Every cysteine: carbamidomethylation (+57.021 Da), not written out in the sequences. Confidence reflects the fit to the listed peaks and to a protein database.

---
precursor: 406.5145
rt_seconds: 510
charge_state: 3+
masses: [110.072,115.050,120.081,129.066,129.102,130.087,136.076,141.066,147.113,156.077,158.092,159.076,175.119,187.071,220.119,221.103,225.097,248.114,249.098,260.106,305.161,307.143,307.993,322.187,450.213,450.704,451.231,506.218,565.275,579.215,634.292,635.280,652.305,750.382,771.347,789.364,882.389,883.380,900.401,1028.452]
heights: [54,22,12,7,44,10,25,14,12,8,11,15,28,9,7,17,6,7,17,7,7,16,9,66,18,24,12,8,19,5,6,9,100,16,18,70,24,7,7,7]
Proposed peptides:
#1 GGGEQHSNEFR | almost certain, 99%
Modifications: none; Elemental formula: C49H72N18O19; Calculated monoisotopic mass: 1216.5221 Da; Share of listed intensity explained: 67%; Source protein: Probable maleylacetoacetate isomerase 2 (411088, A0A7M7IFE2); Protein's organism: Apis mellifera; Observed mass: 1216.522 Da
Explained peaks: 110.072 immonium H, 115.050 b2, 120.081 immonium F, 158.092 y1-NH3, 159.076 int. GE-CO, 175.119 y1, 187.071 int. GE, 225.097 int. HS, 305.161 y2-NH3, 322.187 y2, 450.213 y7-H2O²⁺, 450.704 y7-NH3²⁺, 451.231 y3, 565.275 y4, 634.292 y5-H2O, 635.280 y5-NH3, 652.305 y5, 771.347 y6-H2O, 789.364 y6, 900.401 y7-NH3, 1028.452 y8-H2O

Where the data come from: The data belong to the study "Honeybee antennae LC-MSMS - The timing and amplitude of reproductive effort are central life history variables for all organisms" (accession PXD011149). Derived from Apis mellifera. The study asks why honey bees selected for royal jelly production raise far more queens, focusing on sensory differences in nurse bees. Antennal proteomes of nurse bees from unselected Italian bees and royal jelly bees (3 colonies each) were compared by label-free quantification. enzyme=trypsin. The data come from Q Exactive.